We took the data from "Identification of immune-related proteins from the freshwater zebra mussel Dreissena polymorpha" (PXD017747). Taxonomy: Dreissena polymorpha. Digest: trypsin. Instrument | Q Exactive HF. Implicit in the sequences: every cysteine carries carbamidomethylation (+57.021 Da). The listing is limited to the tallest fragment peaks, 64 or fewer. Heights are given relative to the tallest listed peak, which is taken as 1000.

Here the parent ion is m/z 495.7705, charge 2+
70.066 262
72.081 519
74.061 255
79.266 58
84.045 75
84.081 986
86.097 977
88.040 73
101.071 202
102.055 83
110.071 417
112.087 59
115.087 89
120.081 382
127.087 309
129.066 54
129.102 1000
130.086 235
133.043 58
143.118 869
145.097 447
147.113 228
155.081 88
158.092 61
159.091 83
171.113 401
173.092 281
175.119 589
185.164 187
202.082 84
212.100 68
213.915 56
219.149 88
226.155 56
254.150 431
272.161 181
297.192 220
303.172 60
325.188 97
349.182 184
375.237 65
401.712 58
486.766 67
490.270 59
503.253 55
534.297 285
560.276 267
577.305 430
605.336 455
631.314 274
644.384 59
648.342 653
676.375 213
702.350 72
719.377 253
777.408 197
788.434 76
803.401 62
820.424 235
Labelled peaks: Imm-L/I (86.10); a_2 (143.12); y_6 (648.34); y_1 (175.12); internal TA-CO (145.10); b_3-H2O (254.15); y_5 (577.31); b_2 (171.11); internal TA (173.09); y_6-NH3 (631.31); y_5-NH3 (560.28); Imm-T (74.06); y_7 (719.38); y_8 (820.42); internal AG-CO (101.07); y_3 (349.18); b_3 (272.16); b_4-H2O (325.19); internal TA-H2O (155.08); y_7-NH3 (702.35); precursor-H2O²⁺ (486.77); y_8-NH3 (803.40); y_1-NH3 (158.09); Imm-R-NH3 (112.09); y_8-H2O²⁺ (401.71); y_4-NH3 (503.25); internal AG (129.07)
Match: GLTAAGK[Carbamyl]SSR
ID confidence: 90%
Molecular formula: C39H71N15O15; Monoisotopic mass: 989.5254 Da; Bonds covered: 6 of 9; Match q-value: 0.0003; Organism: Dreissena polymorpha; Neutral mass: 989.526 Da; Residues the ladder does not order: G1-L2, G6-K7